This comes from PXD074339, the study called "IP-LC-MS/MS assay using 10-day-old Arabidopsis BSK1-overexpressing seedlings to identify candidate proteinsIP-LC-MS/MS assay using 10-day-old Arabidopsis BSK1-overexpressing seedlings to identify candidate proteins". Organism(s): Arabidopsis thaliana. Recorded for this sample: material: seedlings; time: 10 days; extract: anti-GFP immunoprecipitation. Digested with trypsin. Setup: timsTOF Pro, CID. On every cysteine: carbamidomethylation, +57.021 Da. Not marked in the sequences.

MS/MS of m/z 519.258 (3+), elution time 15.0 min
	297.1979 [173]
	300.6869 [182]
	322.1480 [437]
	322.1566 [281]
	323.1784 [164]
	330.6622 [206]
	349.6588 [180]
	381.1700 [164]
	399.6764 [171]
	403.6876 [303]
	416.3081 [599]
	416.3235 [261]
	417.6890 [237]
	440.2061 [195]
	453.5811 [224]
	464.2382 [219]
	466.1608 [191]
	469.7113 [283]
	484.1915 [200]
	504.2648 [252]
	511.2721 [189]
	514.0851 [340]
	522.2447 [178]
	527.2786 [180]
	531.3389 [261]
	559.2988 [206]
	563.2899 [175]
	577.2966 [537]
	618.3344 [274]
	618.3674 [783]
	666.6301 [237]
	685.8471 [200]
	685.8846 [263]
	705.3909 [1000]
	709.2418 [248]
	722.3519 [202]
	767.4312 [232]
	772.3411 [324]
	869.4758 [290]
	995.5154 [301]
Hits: no reliable match